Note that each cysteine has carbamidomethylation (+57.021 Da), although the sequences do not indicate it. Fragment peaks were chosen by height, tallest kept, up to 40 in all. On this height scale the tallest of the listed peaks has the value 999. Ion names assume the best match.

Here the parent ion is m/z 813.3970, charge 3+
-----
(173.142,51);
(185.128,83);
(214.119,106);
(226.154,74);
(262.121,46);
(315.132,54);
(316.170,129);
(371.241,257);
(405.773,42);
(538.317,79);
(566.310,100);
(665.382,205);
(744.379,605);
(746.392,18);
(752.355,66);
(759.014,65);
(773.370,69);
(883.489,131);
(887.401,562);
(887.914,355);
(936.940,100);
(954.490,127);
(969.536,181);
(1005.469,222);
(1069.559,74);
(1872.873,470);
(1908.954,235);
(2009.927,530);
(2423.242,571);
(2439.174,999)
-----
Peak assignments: 185.13 [b(2)] | 214.12 [internal VGG] | 226.15 [internal PK] | 316.17 [b(3)] | 538.32 [a(5)] | 566.31 [b(5)] | 665.38 [b(6)] | 744.38 [y(8)] | 887.40 [y(18)++] | 887.91 [b(17)-NH3++] | 936.94 [y(19)++] | 969.54 [y(10)] | 1005.47 [y(20)++] | 1872.87 [y(19)] | 2009.93 [y(20)]
ID: ALMIHVGGDNMSDQPKPLGGGGMR
Confidence in the match: fairly confident
Precursor error: +1.1 ppm; Intensity explained: 58%; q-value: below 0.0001; Stretches of unproven order: A1-L2, G7-Q14, P15-K16, P17-R24

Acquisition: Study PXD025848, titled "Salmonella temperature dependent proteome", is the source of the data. The sample derives from Salmonella enterica subsp. enterica serovar Typhimurium str. 14028S. Experimental condition: strain: 14028s (NCTC 12023); genotype: wild type; material: whole cell lysate; treatment: growth temperature 20 °C; medium: LB medium. Peptides were produced with trypsin as the protease. The mass spectrometer was Q Exactive.